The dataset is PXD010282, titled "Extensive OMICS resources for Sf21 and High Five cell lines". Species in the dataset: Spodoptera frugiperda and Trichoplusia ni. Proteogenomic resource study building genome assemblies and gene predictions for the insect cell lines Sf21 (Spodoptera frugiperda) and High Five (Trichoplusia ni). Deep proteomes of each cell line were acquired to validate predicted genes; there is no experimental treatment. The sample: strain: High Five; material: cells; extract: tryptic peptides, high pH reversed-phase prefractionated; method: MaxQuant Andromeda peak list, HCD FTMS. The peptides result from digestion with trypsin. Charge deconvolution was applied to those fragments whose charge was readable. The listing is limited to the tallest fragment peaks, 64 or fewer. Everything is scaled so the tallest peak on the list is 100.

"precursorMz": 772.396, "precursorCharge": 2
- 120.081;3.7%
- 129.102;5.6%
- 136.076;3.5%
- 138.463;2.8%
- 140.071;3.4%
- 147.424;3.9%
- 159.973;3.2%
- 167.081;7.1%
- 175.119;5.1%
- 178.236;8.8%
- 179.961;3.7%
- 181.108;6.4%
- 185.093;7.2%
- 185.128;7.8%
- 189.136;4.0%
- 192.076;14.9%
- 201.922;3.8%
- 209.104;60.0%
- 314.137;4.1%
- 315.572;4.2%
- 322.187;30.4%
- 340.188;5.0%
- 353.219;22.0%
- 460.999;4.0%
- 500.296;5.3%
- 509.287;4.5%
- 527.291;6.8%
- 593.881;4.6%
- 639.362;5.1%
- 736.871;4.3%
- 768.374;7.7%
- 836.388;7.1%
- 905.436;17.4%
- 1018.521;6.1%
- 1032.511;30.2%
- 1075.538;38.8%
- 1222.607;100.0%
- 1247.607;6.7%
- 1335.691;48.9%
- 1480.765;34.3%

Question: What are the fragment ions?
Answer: y1 +R at 175.119, y6 at 768.374, y7 +H at 905.436, y8 +L at 1018.521, y9 +G at 1075.538, y10 +F at 1222.607, y11 +I at 1335.691, y12(2+) +H at 736.871, b2 +AH at 209.104, b3 +I at 322.187, b6 +FGL at 639.362, a2 at 181.108, Imm-F at 120.081, Imm-Y at 136.076

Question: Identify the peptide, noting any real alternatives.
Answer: AHIFGLHVAEYMR (99%)

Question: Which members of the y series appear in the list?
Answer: y1, y6, y7, y8, y9, y10, y11 and y12.